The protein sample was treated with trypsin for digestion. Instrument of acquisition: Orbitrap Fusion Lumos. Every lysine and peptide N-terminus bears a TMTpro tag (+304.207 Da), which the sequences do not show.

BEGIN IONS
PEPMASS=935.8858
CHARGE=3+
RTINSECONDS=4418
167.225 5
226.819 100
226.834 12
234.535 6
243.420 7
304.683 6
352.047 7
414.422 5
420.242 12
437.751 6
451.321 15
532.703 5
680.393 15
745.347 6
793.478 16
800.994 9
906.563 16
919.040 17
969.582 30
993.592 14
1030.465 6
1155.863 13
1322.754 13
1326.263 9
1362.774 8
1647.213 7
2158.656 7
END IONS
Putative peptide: DIFLLSPDAGAKPGHQVK - 90%
Intensity explained: 39% | Cleavages seen: 8 of 17 | Precursor neutral mass: 2804.636 Da
Peak assignments:
m/z 451.321: y1
m/z 969.582: y6
m/z 800.994: y10++
m/z 420.242: b1
m/z 680.393: b3
m/z 793.478: b4
m/z 906.563: b5
m/z 993.592: b6
m/z 919.040: b12++